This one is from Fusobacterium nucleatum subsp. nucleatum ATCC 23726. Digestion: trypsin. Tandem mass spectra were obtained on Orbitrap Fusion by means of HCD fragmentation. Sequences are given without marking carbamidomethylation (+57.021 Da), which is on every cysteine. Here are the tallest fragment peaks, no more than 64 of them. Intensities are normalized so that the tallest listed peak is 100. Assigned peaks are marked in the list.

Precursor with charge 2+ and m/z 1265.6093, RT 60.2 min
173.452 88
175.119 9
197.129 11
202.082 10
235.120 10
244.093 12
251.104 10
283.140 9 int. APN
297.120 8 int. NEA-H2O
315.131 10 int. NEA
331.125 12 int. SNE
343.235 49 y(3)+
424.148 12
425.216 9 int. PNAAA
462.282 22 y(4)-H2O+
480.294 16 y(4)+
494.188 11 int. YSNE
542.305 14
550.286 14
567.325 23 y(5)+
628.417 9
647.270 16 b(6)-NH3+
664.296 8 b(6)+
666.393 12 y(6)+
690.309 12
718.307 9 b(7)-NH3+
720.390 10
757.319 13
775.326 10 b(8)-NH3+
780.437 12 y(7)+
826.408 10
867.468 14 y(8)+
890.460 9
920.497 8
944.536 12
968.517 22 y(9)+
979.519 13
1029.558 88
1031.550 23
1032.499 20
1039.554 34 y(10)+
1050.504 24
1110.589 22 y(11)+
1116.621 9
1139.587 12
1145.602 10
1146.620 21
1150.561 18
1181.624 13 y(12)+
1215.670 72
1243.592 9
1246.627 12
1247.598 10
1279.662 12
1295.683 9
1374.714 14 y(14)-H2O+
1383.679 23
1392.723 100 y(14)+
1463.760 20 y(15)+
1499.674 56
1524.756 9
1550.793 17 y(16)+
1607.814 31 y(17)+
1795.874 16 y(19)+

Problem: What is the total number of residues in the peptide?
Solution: The peptide has 26 residues.

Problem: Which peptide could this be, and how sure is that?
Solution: GLYSNEAGMGSAPNAAATSNVSHPVK (near certain)

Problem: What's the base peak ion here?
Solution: The signal at m/z 1392.723 corresponds to y(14)+, namely the last 14 residues (PNAAATSNVSHPVK), charge 1+.

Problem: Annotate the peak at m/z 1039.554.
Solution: The peak at m/z 1039.554 is assigned to y(10)+, which represents the last 10 residues (ATSNVSHPVK), charge 1+.

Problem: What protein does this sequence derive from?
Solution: Alanine/glycine:cation symporter family protein (PSR69_02725, A0AAX3MET7), residues 276 to 301 (other genes whose proteins hold it: 4).